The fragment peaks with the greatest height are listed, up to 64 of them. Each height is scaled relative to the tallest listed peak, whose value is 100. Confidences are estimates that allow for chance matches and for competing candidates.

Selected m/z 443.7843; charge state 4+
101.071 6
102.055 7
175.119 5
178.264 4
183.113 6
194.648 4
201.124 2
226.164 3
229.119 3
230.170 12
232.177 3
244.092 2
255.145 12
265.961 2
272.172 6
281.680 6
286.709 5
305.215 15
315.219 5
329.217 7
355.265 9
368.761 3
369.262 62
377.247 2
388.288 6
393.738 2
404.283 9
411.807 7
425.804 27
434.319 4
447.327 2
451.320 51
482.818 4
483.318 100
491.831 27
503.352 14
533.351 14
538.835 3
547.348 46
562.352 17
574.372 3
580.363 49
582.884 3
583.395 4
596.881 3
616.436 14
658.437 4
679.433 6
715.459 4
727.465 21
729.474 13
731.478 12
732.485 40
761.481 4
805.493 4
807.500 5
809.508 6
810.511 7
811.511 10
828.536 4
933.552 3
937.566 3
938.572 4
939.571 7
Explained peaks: {"451.320": "y1 +K(tmtpro)", "226.164": "y1^2", "580.363": "y2 +E", "679.433": "y3 +V", "369.262": "b1^2 +(tmtpro)-K(tmtpro)", "425.804": "b2^2 +L", "483.318": "b3^2 +D", "547.348": "b4^2 +Q", "596.881": "b5^2 +V", "562.352": "y2-18", "281.680": "y2-18^2", "538.835": "b4-17^2", "201.124": "int LD-28", "229.119": "int LD", "244.092": "int DQ", "101.071": "imm. Q", "102.055": "imm. E", "305.215": "intact tag"}
Putative IDs:
1. (tmtpro)-K(tmtpro)LDQVEK(tmtpro) - 0.99
Modifications: a TMTpro tag on the N-terminus, a TMTpro tag on K1 and a TMTpro tag on K7; Molecular formula: C61[13C]21H141N13[15N]6O22; Calculated mass: 1771.1025 Da; Bonds covered: 6 of 6; Protein match: ATP synthase peripheral stalk subunit OSCP, mitochondrial (Atp5po, Q9DB20); Residues: 54-60; Organism: Mus musculus; Order not fixed by the main ion series: none

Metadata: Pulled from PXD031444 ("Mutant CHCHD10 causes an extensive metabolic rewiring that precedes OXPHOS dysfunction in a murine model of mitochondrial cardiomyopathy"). This one is from Mus musculus. Proteins were digested with trypsin. Which instrument and fragmentation? Orbitrap Fusion Lumos and HCD.